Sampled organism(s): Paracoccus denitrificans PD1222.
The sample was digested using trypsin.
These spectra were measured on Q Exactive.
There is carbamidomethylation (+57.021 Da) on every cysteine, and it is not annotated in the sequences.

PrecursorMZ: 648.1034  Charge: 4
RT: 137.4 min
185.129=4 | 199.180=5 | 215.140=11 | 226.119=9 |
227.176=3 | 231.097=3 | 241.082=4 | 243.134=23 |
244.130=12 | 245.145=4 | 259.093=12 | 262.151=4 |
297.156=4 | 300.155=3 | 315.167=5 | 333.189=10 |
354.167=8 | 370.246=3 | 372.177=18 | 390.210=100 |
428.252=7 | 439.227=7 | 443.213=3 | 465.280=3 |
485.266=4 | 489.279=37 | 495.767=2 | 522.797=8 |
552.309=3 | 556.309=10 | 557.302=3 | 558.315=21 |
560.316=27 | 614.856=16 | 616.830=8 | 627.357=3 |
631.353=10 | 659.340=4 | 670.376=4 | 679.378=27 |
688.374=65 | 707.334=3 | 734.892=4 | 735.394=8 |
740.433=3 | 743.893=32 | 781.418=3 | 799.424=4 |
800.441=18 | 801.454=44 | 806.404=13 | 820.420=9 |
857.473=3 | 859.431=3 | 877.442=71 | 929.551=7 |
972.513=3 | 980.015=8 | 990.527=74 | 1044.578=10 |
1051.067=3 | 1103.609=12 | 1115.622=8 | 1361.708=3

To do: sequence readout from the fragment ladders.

With a charge of 4+, the precursor at m/z 648.1034 amounts to 2588.384 Da as a neutral molecule.

Stepping through the y ions from the C-terminus, beginning from water plus a proton (19.018):
y2 262.151: +243.133 = a gap consistent with D + K, or R + S
y3 333.189: +71.038 = A
y4 390.210: +57.021 = G
y5 489.279: +99.069 = V
y6 560.316: +71.037 = A
y7 631.353: +71.037 = A
y8 688.374: +57.021 = G
y9 801.454: +113.080 = L/I
y10 929.551: +128.097 = K
y11 1044.578: +115.027 = D
y12 1115.622: +71.044 = A
MH+ - last y ion: 1473.77 = a gap of unknown composition

b-ion series, N-terminus onward, starting at 1.007 (a proton):
b 315.167: +314.160 = a gap consistent with K + W
b 659.340: +344.173 = a gap of unknown composition
b 806.404: +147.064 = F
b 877.442: +71.038 = A
b 990.527: +113.085 = L/I
b 1103.609: +113.082 = L/I
b 1361.708: +258.099 = tentatively E + E

Between the cleavages of b 1361.708 and y 1115.622, by the precursor mass: 113.07 = L/I

Result: [gap 314.160][gap 344.173]FALL[gap 258.099]LADKLGAAVGA[gap 243.133], incomplete where a mass is shown. Read L as L or I.

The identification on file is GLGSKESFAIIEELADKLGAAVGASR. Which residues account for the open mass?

- GLGS: calculated 314.159, observed 314.160
- KES: calculated 344.170, observed 344.173
- EE: calculated 258.085, observed 258.099
- SR: calculated 243.133, observed 243.133
The whole peptide comes to 2588.381 Da, against 2588.384 measured.

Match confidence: 0.99
Assigned peaks:
390.21 y4
990.53 b10
877.44 b9
688.37 y8
801.45 y9
489.28 y5
743.89 y15 2+
679.38 y14 2+
560.32 y6
243.13 internal IE
558.32 y12 2+
372.18 internal IEE
800.44 y16 2+
614.86 y13 2+
806.40 b8
244.13 internal DK
259.09 internal EE
1103.61 b11
215.14 internal IE-CO
333.19 y3
1044.58 y11
631.35 y7
980.02 b19 2+
735.39 y15-NH3 2+
1115.62 y12
522.80 y11 2+
616.83 b12 2+
354.17 internal IEE-H2O
428.25 internal LADK
439.23 b9 2+
929.55 y10
315.17 b4
199.18 internal II-CO
734.89 y15-H2O 2+
241.08 internal EE-H2O
245.15 y5 2+
659.34 b7
185.13 internal AI
262.15 y2
297.16 b4-H2O
1361.71 b13
465.28 y10 2+
859.43 b9-H2O
1051.07 b21 2+
300.16 internal LAD
370.25 internal KLGA
443.21 internal EELA
227.18 internal II
552.31 b11 2+
972.51 b10-H2O
231.10 internal EE-CO
495.77 b10 2+